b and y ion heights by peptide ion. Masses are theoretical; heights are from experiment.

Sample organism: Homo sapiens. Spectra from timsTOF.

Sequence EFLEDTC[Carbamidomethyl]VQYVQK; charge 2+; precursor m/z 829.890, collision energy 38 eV
BEGIN PEAKS
pic 275.171 / 374 = y2
pic 277.118 / 828 = b2
pic 374.240 / 382 = y3
pic 390.202 / 812 = b3
pic 519.245 / 317 = b4
pic 537.303 / 999 = y4
pic 634.272 / 755 = b5
pic 665.362 / 877 = y5
pic 735.320 / 959 = b6
pic 764.430 / 715 = y6
pic 924.461 / 309 = y7
pic 1025.508 / 593 = y8
pic 1122.477 / 755 = b9
pic 1140.535 / 495 = y9
pic 1269.578 / 276 = y10
pic 1382.662 / 284 = y11
pic 1384.609 / 357 = b11
END PEAKS

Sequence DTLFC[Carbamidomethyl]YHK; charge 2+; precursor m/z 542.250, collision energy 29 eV
BEGIN PEAKS
pic 217.082 / 133 = b2
pic 284.172 / 188 = y2
pic 330.166 / 469 = b3
pic 447.235 / 224 = y3
pic 477.234 / 281 = b4
pic 607.266 / 609 = y4
pic 754.334 / 999 = y5
pic 867.418 / 342 = y6
pic 937.387 / 103 = b7
END PEAKS

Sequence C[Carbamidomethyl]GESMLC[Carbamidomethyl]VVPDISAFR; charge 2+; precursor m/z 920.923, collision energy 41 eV
BEGIN PEAKS
pic 322.187 / 86 = y2
pic 347.102 / 90 = b3
pic 393.224 / 40 = y3
pic 434.134 / 63 = b4
pic 480.257 / 252 = y4
pic 565.174 / 115 = b5
pic 593.341 / 100 = y5
pic 678.259 / 374 = b6
pic 708.367 / 83 = y6
pic 805.420 / 999 = y7
pic 838.289 / 65 = b7
pic 904.489 / 276 = y8
pic 937.358 / 142 = b8
pic 1003.557 / 260 = y9
pic 1036.426 / 339 = b9
pic 1133.479 / 83 = b10
pic 1163.588 / 233 = y10
pic 1276.672 / 88 = y11
pic 1407.712 / 117 = y12
pic 1494.744 / 60 = y13
END PEAKS

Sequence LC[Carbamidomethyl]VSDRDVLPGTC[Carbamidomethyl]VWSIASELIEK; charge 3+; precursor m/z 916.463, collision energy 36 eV
BEGIN PEAKS
pic 274.122 / 452 = b2
pic 276.155 / 191 = y2
pic 373.190 / 268 = b3
pic 389.239 / 313 = y3
pic 473.227 / 494 = b8(2+)
pic 502.324 / 233 = y4
pic 529.769 / 439 = b9(2+)
pic 578.295 / 554 = b10(2+)
pic 588.319 / 463 = y10(2+)
pic 606.806 / 407 = b11(2+)
pic 631.366 / 348 = y5
pic 657.330 / 449 = b12(2+)
pic 717.869 / 372 = y12(2+)
pic 718.398 / 560 = y6
pic 731.350 / 122 = b6
pic 737.345 / 289 = b13(2+)
pic 768.392 / 289 = y13(2+)
pic 786.879 / 271 = b14(2+)
pic 789.435 / 581 = y7
pic 845.429 / 800 = y15(2+)
pic 879.919 / 599 = b15(2+)
pic 901.971 / 198 = y16(2+)
pic 902.519 / 313 = y8
pic 923.435 / 351 = b16(2+)
pic 945.446 / 164 = b8
pic 989.551 / 320 = y9
pic 1015.495 / 456 = b18(2+)
pic 1058.530 / 999 = b9
pic 1059.011 / 125 = b19(2+)
pic 1123.533 / 261 = b20(2+)
pic 1155.583 / 313 = b10
pic 1175.631 / 619 = y10
pic 1180.075 / 275 = b21(2+)
pic 1188.099 / 202 = y21(2+)
pic 1212.604 / 87 = b11
pic 1236.617 / 164 = b22(2+)
pic 1237.633 / 219 = y22(2+)
pic 1274.699 / 400 = y11
pic 1301.138 / 296 = b23(2+)
pic 1313.652 / 244 = b12
pic 1473.682 / 90 = b13
pic 1572.751 / 185 = b14
END PEAKS

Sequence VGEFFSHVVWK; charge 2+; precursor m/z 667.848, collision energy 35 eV
BEGIN PEAKS
pic 286.140 / 578 = b3
pic 333.192 / 318 = y2
pic 432.261 / 700 = y3
pic 433.208 / 584 = b4
pic 531.329 / 435 = y4
pic 580.277 / 234 = b5
pic 667.309 / 545 = b6
pic 668.388 / 940 = y5
pic 755.420 / 564 = y6
pic 804.367 / 474 = b7
pic 902.488 / 999 = y7
pic 903.436 / 363 = b8
pic 1002.504 / 350 = b9
pic 1049.557 / 422 = y8
pic 1188.584 / 260 = b10
pic 1235.621 / 454 = y10
END PEAKS

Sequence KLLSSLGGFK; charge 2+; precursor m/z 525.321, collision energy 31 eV
BEGIN PEAKS
pic 242.186 / 337 = b2
pic 294.181 / 329 = y2
pic 351.203 / 465 = y3
pic 355.270 / 226 = b3
pic 408.224 / 559 = y4
pic 521.308 / 679 = y5
pic 529.334 / 517 = b5
pic 608.340 / 418 = y6
pic 695.372 / 850 = y7
pic 699.440 / 307 = b7
pic 756.461 / 406 = b8
pic 808.456 / 862 = y8
pic 903.530 / 222 = b9
pic 921.540 / 999 = y9
END PEAKS